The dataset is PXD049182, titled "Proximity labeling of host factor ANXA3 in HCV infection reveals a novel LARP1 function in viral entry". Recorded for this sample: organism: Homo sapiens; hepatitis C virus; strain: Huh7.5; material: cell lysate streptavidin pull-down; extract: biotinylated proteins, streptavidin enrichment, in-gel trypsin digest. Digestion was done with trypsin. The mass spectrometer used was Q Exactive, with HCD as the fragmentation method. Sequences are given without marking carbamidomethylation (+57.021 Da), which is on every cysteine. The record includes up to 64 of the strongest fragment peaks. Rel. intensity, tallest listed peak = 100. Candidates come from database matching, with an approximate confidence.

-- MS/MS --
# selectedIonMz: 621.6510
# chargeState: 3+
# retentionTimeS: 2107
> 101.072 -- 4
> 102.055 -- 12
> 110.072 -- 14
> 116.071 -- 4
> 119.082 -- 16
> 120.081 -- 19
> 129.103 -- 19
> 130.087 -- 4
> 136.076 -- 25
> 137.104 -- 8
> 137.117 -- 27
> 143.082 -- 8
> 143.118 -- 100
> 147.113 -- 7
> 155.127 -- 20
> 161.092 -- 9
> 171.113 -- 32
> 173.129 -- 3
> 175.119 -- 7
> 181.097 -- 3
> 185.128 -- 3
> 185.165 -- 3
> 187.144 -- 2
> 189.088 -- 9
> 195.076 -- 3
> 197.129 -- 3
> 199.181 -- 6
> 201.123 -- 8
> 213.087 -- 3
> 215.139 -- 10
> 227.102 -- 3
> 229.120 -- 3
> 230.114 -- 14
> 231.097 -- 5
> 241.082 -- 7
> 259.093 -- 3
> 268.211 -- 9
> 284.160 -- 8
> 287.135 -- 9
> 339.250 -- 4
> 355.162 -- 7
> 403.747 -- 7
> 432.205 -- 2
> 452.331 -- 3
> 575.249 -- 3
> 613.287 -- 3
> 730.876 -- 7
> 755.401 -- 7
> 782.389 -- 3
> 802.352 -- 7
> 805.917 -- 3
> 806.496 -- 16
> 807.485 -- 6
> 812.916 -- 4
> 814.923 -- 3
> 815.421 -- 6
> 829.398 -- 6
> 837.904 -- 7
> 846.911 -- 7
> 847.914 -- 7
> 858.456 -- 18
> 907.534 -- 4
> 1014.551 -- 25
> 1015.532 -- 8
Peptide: AVEEEDK(+8.01)M(+15.99)TPEQLAIK(+8.01) (99%)
Share of listed intensity explained: 42%; Bonds covered: 8 of 15; From protein: 26S proteasome non-ATPase regulatory subunit 14 (PSMD14, O00487)
Assignments: 143.12 = a2, 171.11 = b2, 137.12 = y1-H2O, 155.13 = y1, 806.50 = y7, 102.06 = E immonium, 268.21 = y2, 355.16 = PEQ internal, 403.75 = y7(2+), 846.91 = y14(2+), 837.90 = y14-H2O(2+), 907.53 = y8, 101.07 = Q immonium, 339.25 = y3, 782.39 = y13(2+), 814.92 = y14-CH4SO(2+), 452.33 = y4